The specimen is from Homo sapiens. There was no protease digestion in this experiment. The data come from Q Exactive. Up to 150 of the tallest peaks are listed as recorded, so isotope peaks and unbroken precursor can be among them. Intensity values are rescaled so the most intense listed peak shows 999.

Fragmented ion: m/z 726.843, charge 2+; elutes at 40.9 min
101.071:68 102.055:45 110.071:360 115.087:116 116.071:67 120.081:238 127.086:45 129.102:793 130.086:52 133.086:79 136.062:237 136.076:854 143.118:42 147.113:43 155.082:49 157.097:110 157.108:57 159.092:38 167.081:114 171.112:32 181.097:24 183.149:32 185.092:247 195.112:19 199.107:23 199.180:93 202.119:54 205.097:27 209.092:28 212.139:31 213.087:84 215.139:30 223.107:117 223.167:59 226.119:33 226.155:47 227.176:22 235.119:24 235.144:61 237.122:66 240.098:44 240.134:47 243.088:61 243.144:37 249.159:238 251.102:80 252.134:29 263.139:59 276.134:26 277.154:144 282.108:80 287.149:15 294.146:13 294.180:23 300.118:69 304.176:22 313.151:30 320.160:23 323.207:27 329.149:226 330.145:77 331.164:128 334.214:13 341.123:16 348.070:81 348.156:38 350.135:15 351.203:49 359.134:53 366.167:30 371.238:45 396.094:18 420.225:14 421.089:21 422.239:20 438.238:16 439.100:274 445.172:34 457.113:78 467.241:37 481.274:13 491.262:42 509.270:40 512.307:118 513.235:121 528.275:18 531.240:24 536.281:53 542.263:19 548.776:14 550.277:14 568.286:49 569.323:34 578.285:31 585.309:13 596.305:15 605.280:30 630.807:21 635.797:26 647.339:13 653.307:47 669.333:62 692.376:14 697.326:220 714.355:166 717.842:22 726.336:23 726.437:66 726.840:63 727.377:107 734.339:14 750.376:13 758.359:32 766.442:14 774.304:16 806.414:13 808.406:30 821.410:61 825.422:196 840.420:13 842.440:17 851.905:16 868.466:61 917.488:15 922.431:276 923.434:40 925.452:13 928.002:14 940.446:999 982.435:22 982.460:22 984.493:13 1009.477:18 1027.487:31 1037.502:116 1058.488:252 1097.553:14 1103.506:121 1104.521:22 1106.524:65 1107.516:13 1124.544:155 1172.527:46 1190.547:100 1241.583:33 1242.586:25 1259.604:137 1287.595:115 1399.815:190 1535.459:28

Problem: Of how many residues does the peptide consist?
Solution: The peptide has 11 residues.

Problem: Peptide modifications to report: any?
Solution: No, none.

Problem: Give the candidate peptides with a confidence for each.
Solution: RFYTEKDPSYF (99%)

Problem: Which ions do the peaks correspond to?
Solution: 329.149 y2 +YF, 513.235 y4 +PS, 304.176 b2 +RF, 467.241 b3 +Y, 568.286 b4 +T, 697.326 b5 +E, 825.422 b6 +K, 940.446 b7 +D, 1037.502 b8 +P, 1124.544 b9 +S, 1287.595 b10 +Y, 287.149 b2-NH3, 550.277 b4-H2O, 808.406 b6-NH3, 922.431 b7-H2O, 1106.524 b9-H2O, 635.797 b10-NH3(2+), 669.333 a5, 1259.604 a10, 717.842 prec-H2O(2+), 726.840 prec(2+), 282.108 int. DPS-H2O, 300.118 int. DPS, 330.145 int. PSY-H2O, 348.156 int. PSY, 102.055 immonium E, 120.081 immonium F, 136.076 immonium Y, 923.434 b7-H2O+i

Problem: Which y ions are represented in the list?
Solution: y2 and y4.